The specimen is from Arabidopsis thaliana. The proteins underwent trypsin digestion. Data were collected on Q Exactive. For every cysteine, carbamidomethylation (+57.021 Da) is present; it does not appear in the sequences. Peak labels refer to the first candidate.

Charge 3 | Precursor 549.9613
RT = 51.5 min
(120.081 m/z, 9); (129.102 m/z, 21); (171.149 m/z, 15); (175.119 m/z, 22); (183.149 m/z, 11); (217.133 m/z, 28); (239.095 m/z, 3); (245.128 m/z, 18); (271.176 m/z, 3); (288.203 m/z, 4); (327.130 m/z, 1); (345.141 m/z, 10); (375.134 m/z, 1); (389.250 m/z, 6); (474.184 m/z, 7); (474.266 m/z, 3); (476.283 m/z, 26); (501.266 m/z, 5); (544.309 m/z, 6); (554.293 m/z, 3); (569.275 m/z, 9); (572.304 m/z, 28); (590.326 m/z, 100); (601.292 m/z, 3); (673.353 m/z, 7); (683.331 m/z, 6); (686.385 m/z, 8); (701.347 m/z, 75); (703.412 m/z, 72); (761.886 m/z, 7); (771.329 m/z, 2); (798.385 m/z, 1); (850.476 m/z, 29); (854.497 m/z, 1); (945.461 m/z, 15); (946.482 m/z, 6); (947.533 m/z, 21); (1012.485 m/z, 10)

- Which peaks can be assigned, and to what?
  175.119 is y1, 288.203 is y2, 389.250 is y3, 476.283 is y4, 590.326 is y5, 703.412 is y6, 850.476 is y7, 947.533 is y8, 474.266 is y8 2+, 501.266 is b5, 572.304 is b6, 701.347 is b7, 945.461 is b9, 271.176 is y2-NH3, 686.385 is y6-NH3, 554.293 is b6-H2O, 683.331 is b7-H2O, 544.309 is a6, 673.353 is a7, 217.133 is PF-CO internal, 245.128 is PF internal, 345.141 is ESGA internal, 120.081 is immonium F

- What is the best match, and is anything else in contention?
  * KVESGAEPFINSTLR: very strong, 99%

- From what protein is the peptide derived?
  Vacuolar protein sorting-associated protein 35C (VPS35C, A8R7K9), residues 750 to 764 (other genes whose proteins hold it: 3).

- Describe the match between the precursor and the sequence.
  The m/z should be 549.9615 in theory, so the error is -0.4 ppm.